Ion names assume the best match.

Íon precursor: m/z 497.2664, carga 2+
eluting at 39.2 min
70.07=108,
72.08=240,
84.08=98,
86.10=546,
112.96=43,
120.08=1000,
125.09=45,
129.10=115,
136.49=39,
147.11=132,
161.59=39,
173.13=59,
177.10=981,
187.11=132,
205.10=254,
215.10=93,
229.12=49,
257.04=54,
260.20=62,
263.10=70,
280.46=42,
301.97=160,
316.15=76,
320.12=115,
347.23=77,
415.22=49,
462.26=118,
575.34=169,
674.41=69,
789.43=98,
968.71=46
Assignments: 147.11 y1+ +K; 260.20 y2+ +I; 347.23 y3+ +S; 462.26 y4+ +D; 575.34 y5+ +I; 674.41 y6+ +V; 789.43 y7+ +D; 205.10 b2+ +GF; 320.12 b3+ +D; 129.10 y1-H2O+; 177.10 a2+; 187.11 int(DV-CO); 215.10 int(DV); 229.12 int(ID); 263.10 int(FD); 316.15 int(IDS); 415.22 int(VIDS); 72.08 imm. V; 84.08 imm. K-NH3; 86.10 imm. L/I; 120.08 imm. F
Likeliest peptide: GFDVIDSIK
Probability correct: 0.99
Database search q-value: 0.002; Source protein: Peroxidase (LOC123429457, F2E8K5); Taxon: Hordeum vulgare; Precursor neutral mass: 992.518 Da; Residues whose order the peaks leave open: G1-F2

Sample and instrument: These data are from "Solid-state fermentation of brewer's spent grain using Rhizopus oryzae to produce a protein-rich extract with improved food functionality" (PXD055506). Species listed for the study: Hordeum vulgare and Rhizopus arrhizus. Recorded for this sample: treatment: solid-state fermentation with Rhizopus oryzae. Proteins were subjected to digestion with trypsin. MS/MS on Q Exactive HF, fragmentation by HCD.